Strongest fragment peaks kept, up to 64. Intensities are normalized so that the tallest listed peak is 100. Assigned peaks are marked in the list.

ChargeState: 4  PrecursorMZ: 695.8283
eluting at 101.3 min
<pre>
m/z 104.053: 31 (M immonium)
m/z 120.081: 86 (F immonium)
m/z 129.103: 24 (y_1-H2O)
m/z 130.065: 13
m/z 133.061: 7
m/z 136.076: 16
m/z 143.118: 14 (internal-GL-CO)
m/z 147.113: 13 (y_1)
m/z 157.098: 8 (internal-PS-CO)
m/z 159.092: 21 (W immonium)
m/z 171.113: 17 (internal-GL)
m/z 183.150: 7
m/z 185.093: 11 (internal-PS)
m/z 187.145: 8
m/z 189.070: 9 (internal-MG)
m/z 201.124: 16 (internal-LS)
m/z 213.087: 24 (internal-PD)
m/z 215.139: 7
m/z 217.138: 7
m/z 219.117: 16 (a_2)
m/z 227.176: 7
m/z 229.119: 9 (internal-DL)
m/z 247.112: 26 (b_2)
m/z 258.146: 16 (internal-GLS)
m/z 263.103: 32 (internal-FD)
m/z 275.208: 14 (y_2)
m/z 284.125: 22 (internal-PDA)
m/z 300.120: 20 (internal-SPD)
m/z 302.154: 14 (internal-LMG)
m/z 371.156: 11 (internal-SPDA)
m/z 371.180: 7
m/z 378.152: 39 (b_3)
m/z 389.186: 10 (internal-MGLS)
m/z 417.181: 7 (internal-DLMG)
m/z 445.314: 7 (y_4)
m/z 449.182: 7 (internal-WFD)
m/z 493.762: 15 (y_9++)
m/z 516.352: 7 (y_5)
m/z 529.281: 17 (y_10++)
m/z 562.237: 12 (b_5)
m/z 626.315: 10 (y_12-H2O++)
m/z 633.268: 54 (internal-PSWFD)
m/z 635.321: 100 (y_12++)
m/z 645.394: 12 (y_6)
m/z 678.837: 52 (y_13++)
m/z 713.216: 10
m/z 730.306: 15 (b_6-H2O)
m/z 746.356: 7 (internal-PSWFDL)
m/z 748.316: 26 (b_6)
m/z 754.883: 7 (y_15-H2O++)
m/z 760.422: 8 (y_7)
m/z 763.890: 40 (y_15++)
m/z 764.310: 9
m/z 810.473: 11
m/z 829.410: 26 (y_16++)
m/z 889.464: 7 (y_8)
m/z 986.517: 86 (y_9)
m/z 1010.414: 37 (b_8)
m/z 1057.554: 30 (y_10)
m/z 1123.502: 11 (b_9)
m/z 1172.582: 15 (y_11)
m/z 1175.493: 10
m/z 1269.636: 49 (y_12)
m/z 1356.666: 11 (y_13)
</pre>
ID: M[Oxidation]VMPSWFDLMGLSPDAPEDEAGIKK
Conf.: 0.98
Molecular formula: C123H190N28O39S3; Monoisotopic mass: 2779.2907 Da; Share of listed intensity explained: 91%; Cleavages seen: 19 of 24; Species: Homo sapiens; Neutral mass: 2779.284 Da; Stretches of unproven order: M1-V2, P4-S5, F7-D8, G11-L12, G22-I23

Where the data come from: Derived from Homo sapiens. Conditions of this sample: material: bladder tissue; method: LC-MS/MS, Q Exactive HF. The peptides result from digestion with trypsin. Fragmented using HCD.